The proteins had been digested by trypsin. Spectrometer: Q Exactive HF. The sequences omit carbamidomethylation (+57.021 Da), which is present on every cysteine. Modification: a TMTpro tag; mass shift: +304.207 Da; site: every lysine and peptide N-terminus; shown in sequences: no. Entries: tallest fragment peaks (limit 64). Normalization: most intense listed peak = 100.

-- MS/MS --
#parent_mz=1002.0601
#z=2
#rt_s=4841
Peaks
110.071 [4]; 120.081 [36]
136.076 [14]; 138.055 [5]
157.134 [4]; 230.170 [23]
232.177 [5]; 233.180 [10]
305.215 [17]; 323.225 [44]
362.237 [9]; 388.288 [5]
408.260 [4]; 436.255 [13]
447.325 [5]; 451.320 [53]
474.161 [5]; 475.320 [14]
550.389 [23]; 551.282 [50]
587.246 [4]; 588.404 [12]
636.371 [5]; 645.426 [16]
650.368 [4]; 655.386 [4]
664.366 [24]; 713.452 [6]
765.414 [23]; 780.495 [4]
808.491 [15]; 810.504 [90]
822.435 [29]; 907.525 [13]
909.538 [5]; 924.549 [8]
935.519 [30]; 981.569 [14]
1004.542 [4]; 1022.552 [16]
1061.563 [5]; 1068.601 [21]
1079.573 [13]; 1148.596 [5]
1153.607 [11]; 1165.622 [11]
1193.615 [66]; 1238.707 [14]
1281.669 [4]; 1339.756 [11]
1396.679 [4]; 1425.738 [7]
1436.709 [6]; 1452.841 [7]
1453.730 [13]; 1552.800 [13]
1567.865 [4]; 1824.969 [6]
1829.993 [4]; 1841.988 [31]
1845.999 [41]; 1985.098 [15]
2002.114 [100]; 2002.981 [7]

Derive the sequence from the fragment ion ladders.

From precursor m/z 1002.0601 and charge 2+, the neutral mass comes to 2002.106 Da.

y series, reading in from the C-terminus, initial value water plus a proton (19.018):
y1 451.320: +432.302 = K(+304.21)
y2 550.389: +99.069 = V
y3 713.452: +163.063 = Y
y4 810.504: +97.052 = P
y5 924.549: +114.045 = N
y6 981.569: +57.020 = G
y7 1068.601: +87.032 = S
y9 1238.707: +170.106 = a gap consistent with A + V, or G + L/I
y10 1339.756: +101.049 = T
y11 1452.841: +113.085 = L/I
y12 1567.865: +115.024 = D
Remainder from the last y ion to MH+: 435.25 = M with the terminal +304.21

b fragments, read from the N-terminus, starting with one proton (1.007):
b1 436.255: +435.248 = M with the terminal +304.21
b2 551.282: +115.027 = D
b3 664.366: +113.084 = L/I
b4 765.414: +101.048 = T
b5 822.435: +57.021 = G
b6 935.519: +113.084 = L/I
b7 1022.552: +87.033 = S
b8 1079.573: +57.021 = G
b9 1193.615: +114.042 = N
b11 1453.730: +260.115 = a gap consistent with L/I + M(+15.99), or P + Y
b12 1552.800: +99.070 = V
Mass difference, last b ion to MH+ minus H2O: 432.30 = K(+304.21)

Match: MDITGLSGNPYVK, calculated mass 2002.105 Da. The mass differences alone cannot distinguish L from I.

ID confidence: 99%
Labelled peaks: Y immonium = 136.076, intact tag = 305.215, a1 = 408.260, b1 = 436.255, y1 = 451.320, y2 = 550.389, b2 = 551.282, a3 = 636.371, b3 = 664.366, y3 = 713.452, b4 = 765.414, y4 = 810.504, b5 = 822.435, y5-NH3 = 907.525, y5 = 924.549, b6 = 935.519, y6 = 981.569, b7-H2O = 1004.542, b7 = 1022.552, b8-H2O = 1061.563, y7 = 1068.601, b8 = 1079.573, a9 = 1165.622, b9 = 1193.615, y9 = 1238.707, y10 = 1339.756, a11 = 1425.738, b11-NH3 = 1436.709, y11 = 1452.841, b11 = 1453.730, b12 = 1552.800, y12 = 1567.865